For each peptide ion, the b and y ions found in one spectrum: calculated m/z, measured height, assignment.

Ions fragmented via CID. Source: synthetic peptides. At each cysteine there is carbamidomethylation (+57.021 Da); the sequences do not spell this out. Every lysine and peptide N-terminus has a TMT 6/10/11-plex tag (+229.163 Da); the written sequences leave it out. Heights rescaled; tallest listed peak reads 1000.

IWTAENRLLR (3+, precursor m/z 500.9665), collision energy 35
175.119=70 y1
279.198=20 y4^2
288.203=30 y2
336.219=1000 y5^2
343.254=60 b1
401.287=70 y3
436.259=10 y7^2
486.783=170 y8^2
529.334=50 b2
550.806=90 b7^2
579.823=80 y9^2
607.348=80 b8^2
630.381=70 b3
663.890=190 b9^2
701.418=80 b4
830.461=270 b5

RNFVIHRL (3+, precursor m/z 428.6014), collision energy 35
132.102=28 y1
193.639=181 b1^2
213.135=69 y3^2
250.661=306 b2^2
269.677=111 y4^2
288.203=69 y2
319.211=28 y5^2
324.195=208 b3^2
373.729=389 b4^2
430.271=83 b5^2
449.767=14 y7^2
498.801=1000 b6^2
500.314=139 b2
538.346=847 y4
576.851=167 b7^2
637.414=167 y5
647.383=28 b3
746.451=69 b4
784.483=125 y6
859.535=125 b5
898.526=28 y7

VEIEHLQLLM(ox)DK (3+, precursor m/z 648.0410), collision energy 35
319.673=10 y3^2
376.276=170 y1
419.237=320 b5^2
458.281=30 b2
475.779=230 b6^2
491.303=150 y2
496.786=20 y6^2
539.808=1000 b7^2
553.328=40 y7^2
571.365=20 b3
596.350=780 b8^2
638.338=190 y3
652.892=90 b9^2
700.408=160 b4
726.410=140 b10^2
742.921=20 y10^2
751.422=240 y4
783.924=140 b11^2
837.467=150 b5
864.506=150 y5
950.551=80 b6
992.565=60 y6
1078.609=20 b7
1105.649=10 y7

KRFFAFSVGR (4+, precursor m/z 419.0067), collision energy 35
175.119=364 y1
232.140=273 y2
248.515=333 b2^3
294.218=91 b1^2
297.537=151 b3^3
331.209=424 y3
346.560=212 b4^3
370.239=849 b5^3
372.268=333 b2^2
392.211=30 y7^2
445.802=91 b3^2
448.273=849 b7^3
465.745=151 y8^2
481.296=303 b8^3
500.303=1000 b9^3
519.337=212 b4^2
554.855=545 b5^2
565.309=606 y5
587.428=61 b1
628.389=273 b6^2
636.346=212 y6
671.905=485 b7^2
721.440=61 b8^2
783.415=61 y7
930.483=30 y8

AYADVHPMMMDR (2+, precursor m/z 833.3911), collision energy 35
301.207=100 b1
421.186=10 y3
443.735=20 b6^2
464.271=120 b2
492.261=20 b7^2
535.308=90 b3
552.227=60 y4
557.781=60 b8^2
623.302=90 b9^2
650.335=1000 b4
683.267=30 y5
688.822=20 b10^2
746.335=100 b11^2
749.403=270 b5
780.320=490 y6
886.462=340 b6
917.379=210 y7
983.515=10 b7
1016.447=730 y8
1114.555=30 b8
1131.474=110 y9
1202.511=150 y10
1245.596=20 b9
1365.575=130 y11
1376.636=10 b10
1491.663=280 b11

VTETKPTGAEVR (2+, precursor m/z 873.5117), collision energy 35
274.187=370 y2
329.239=290 b1
403.230=30 y3
430.286=160 b2
474.267=30 y4
531.289=170 y5
543.827=30 y8^2
557.847=40 b6^2
559.329=330 b3
594.351=280 y9^2
608.371=60 b7^2
632.336=80 y6
636.882=80 b8^2
658.872=100 y10^2
660.377=150 b4
672.400=150 b9^2
709.396=370 y11^2
729.389=1000 y7
736.922=630 b10^2
786.456=410 b11^2
1017.634=640 b5
1086.647=210 y8
1114.687=10 b6
1187.695=500 y9
1215.735=60 b7
1272.756=40 b8
1316.737=230 y10
1343.793=90 b9
1417.785=630 y11
1472.836=680 b10
1571.905=610 b11

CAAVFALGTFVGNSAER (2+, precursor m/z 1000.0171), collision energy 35
375.199=20 y3
390.201=350 b1
461.238=390 b2
462.231=90 y4
490.743=10 y9^2
519.254=10 y10^2
532.275=750 b3
575.796=30 y11^2
576.274=110 y5
631.344=840 b4
633.295=270 y6
684.849=10 y13^2
732.363=180 y7
734.383=30 y14^2
769.902=10 y15^2
778.412=720 b5
805.420=50 y16^2
849.449=780 b6
879.432=290 y8
962.533=610 b7
980.480=160 y9
1019.555=190 b8
1037.501=930 y10
1120.602=140 b9
1150.585=580 y11
1221.622=650 y12
1267.671=30 b10
1366.739=160 b11
1368.691=1000 y13
1423.760=40 b12
1467.759=410 y14
1537.803=50 b13
1538.796=260 y15
1609.833=230 y16
1624.835=40 b14
1695.873=10 b15
1824.915=110 b16

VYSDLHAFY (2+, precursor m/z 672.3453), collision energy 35
329.239=20 b1
426.698=60 y7^2
472.756=520 b6^2
508.230=1000 y8^2
537.246=30 y4
581.808=530 b8^2
650.330=140 y5
694.361=340 b4
807.445=260 b5
944.504=70 b6
1015.541=30 b7

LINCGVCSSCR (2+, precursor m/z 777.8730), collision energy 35
335.150=18 y2
343.254=451 b1
413.171=18 y7^2
422.182=53 y3
456.338=301 b2
493.186=18 y8^2
509.214=124 y4
550.208=18 y9^2
570.381=257 b3
606.750=44 y10^2
669.244=230 y5
730.412=221 b4
768.313=1000 y6
787.433=177 b5
825.334=257 y7
886.502=487 b6
985.365=372 y8
1046.532=203 b7
1099.408=779 y9
1133.564=133 b8
1212.492=620 y10
1220.596=106 b9
1380.627=80 b10

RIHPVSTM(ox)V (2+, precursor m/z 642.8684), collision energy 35
265.122=90 y2
366.169=70 y3
367.237=120 b4^2
386.271=180 b1
416.771=490 b5^2
450.236=50 y8^2
453.201=70 y4
460.287=200 b6^2
499.355=120 b2
510.811=260 b7^2
552.270=560 y5
584.329=1000 b8^2
636.414=990 b3
649.323=220 y6
733.467=10 b4
786.381=80 y7
832.535=270 b5
899.466=40 y8
919.568=50 b6
1020.615=50 b7

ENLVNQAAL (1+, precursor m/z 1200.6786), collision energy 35
359.213=30 b1
473.256=110 b2
586.340=250 b3
685.408=430 b4
799.451=280 b5
927.510=620 b6
998.547=970 b7
1069.584=1000 b8